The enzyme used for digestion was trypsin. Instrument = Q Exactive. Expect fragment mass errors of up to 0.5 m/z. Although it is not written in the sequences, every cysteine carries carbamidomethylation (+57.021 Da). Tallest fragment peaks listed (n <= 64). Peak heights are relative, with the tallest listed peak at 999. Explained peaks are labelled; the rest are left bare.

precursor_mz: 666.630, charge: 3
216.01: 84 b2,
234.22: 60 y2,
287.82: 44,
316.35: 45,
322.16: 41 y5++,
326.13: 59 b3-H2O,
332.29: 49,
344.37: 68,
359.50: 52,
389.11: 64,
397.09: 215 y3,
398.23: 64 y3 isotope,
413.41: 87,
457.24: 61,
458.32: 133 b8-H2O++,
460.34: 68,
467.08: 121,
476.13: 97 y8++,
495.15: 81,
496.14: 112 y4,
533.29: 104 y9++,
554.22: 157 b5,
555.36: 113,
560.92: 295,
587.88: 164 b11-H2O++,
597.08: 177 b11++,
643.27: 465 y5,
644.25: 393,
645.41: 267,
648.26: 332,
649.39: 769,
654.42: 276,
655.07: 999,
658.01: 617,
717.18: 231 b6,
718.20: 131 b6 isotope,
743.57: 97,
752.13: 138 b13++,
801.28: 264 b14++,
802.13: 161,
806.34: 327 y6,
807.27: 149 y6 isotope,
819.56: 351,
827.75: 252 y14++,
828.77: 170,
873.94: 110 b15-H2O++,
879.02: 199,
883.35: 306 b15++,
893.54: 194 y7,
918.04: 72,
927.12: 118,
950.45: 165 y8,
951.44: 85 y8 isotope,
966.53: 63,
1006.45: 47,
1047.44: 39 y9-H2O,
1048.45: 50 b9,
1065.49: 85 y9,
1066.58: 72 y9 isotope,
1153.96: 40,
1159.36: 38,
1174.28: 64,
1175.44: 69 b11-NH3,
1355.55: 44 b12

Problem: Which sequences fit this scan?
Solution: NTQPIM[Dioxidation]DTDGSYFVYSK
Reliability: good

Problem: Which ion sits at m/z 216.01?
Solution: m/z 216.01 = b2; the first 2 residues (NT), charge 1+.

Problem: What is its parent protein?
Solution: Anti-H5N1 hemagglutinin monoclonal anitbody H5M9 heavy chain (U5LP42), residues 409 to 425; the same sequence is also encoded elsewhere (other genes: 3).

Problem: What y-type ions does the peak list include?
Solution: y2, y3, y4, y5, y6, y7, y8, y9 and y14.

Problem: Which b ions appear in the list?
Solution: b2, b5, b6, b9, b11, b12, b13, b14 and b15.